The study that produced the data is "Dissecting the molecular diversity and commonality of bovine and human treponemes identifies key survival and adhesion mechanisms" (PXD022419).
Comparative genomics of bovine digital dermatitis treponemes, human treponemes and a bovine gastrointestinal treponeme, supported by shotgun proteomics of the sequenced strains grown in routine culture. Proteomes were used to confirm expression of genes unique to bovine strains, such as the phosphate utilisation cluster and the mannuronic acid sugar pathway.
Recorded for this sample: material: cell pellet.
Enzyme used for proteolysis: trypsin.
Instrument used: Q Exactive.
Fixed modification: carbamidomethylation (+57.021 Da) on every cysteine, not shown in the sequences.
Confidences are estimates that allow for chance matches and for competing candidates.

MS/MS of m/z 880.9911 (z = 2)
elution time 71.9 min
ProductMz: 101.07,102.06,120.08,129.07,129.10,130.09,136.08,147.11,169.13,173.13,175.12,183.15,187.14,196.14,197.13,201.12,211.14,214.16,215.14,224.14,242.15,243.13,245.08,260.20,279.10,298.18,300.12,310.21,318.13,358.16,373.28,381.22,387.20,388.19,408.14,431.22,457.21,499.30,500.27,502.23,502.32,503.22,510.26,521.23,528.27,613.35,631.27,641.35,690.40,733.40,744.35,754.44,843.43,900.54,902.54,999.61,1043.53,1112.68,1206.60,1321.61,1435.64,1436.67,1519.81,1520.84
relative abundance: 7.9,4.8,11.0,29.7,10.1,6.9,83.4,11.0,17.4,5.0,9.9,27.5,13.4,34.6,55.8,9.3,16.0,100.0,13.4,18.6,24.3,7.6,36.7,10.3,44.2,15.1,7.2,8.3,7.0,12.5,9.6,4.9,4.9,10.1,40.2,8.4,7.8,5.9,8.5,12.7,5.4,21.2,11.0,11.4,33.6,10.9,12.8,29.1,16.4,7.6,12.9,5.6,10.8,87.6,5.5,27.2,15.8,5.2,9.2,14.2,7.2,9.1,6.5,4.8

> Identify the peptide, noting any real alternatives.
QIYDEIVPISTELLK
ID confidence: high

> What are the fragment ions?
214.16 → a2
900.54 → y8
136.08 → imm Y
197.13 → internal VP
279.10 → internal YD
408.14 → internal YDE
245.08 → internal DE
528.27 → internal PISTE
641.35 → internal PISTEL
183.15 → internal PI-28
999.61 → y9
242.15 → b2
503.22 → b4-17
224.14 → b2-18
169.13 → internal VP-28
690.40 → y6
211.14 → internal PI
298.18 → internal PIS
215.14 → internal EI-28
744.35 → b6-18
631.27 → b5-18
502.23 → b4-18
358.16 → internal DEI
521.23 → internal IYDE
147.11 → y1
843.43 → b7-18
260.20 → y2
388.19 → b3-17
129.10 → y1-18
373.28 → y3
201.12 → internal IS
431.22 → internal ISTE
310.21 → internal IVP
101.07 → a1
243.13 → internal EI
300.12 → internal STE-18
318.13 → internal STE
130.09 → y1-17
502.32 → y4
173.13 → internal IS-28
387.20 → b3-18
102.06 → imm E

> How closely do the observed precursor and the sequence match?
m/z (calc) = 880.9877; error = +3.9 ppm.

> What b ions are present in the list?
b2.